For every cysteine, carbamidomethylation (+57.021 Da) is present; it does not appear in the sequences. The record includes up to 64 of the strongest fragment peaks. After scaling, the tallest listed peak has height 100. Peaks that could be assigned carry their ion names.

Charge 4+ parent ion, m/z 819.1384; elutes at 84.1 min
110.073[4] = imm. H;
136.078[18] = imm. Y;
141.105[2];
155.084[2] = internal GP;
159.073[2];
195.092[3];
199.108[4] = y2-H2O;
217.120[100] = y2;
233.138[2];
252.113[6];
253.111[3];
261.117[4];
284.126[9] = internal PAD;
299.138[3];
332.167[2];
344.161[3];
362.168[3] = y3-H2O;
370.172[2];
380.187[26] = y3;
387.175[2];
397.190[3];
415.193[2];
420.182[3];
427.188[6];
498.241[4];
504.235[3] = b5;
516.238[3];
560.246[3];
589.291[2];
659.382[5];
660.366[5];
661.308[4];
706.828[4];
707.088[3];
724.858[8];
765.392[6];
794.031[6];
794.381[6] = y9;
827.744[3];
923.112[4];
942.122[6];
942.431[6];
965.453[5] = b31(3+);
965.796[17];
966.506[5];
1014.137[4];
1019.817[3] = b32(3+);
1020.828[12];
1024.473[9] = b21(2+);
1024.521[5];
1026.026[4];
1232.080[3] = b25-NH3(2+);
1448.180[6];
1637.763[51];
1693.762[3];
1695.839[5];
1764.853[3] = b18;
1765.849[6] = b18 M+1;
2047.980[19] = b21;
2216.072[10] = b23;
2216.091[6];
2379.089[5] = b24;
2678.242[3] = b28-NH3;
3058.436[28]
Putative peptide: HGTAHTGPHGHHRPAAAAPADPAYTGTGAGAYPT - low
Observed mass: 3272.524 Da

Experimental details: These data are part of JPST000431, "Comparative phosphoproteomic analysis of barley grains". For digestion, trypsin was used. The data come from TripleTOF 5600.